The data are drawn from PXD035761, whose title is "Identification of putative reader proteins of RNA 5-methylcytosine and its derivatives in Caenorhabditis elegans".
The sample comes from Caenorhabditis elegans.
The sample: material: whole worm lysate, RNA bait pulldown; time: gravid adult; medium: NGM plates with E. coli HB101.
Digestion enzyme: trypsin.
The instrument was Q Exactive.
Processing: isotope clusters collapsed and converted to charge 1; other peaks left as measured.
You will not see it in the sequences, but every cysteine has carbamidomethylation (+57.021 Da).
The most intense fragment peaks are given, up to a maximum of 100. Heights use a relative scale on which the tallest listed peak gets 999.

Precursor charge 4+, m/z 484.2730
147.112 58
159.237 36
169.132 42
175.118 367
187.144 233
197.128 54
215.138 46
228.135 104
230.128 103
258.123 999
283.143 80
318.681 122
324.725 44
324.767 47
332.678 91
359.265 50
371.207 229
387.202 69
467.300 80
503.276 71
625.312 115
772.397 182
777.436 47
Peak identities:
y1	147.112
y3	359.265
b5++	283.143
b6++	332.678
b7	777.436
b9++	503.276
b11++	625.312
Sequence: VGRDHVLIDEDVVQVIK (0.90)
Theoretical neutral mass: 1933.0633 Da
Protein's organism: Caenorhabditis elegans
Precursor neutral mass: 1933.063 Da
Order taken from the database: V1-H5, I8-D9, E10-D11, V12-Q14, V15-I16